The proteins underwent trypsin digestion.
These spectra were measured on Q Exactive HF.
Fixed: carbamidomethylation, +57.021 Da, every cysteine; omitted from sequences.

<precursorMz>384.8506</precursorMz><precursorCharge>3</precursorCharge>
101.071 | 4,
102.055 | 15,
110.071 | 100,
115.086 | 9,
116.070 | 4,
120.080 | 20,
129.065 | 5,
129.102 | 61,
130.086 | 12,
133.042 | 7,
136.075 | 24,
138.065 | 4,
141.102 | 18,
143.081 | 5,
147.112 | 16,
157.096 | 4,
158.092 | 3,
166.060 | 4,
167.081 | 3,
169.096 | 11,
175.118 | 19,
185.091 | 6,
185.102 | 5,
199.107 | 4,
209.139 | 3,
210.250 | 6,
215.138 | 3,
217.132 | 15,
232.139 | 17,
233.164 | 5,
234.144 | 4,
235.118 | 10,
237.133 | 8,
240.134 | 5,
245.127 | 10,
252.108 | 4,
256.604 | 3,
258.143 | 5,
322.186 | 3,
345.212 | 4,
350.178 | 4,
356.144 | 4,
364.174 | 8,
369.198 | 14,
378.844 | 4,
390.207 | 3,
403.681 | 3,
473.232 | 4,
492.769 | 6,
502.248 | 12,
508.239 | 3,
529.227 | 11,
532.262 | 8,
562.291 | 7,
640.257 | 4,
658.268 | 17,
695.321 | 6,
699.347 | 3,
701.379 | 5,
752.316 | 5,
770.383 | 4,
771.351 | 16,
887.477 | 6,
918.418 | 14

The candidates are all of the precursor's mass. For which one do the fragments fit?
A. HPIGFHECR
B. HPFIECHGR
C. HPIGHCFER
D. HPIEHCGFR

Answer: B
b and y ions with a match: 4 for A, 10 for B, 4 for C and 5 for D.

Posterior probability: 99%
Matched peaks: 102.06 Imm-E | 110.07 Imm-H | 120.08 Imm-F | 133.04 Imm-C(cam) | 158.09 y1-NH3 | 175.12 y1 | 185.10 y3(2+) | 217.13 int. PF-CO | 232.14 y2 | 235.12 b2 | 245.13 int. PF | 256.60 y4-NH3(2+) | 364.17 b3-H2O | 369.20 y3 | 378.84 parent-H2O(3+) | 508.24 y8(2+) | 529.23 y4 | 640.26 y5-H2O | 658.27 y5 | 771.35 y6 | 918.42 y7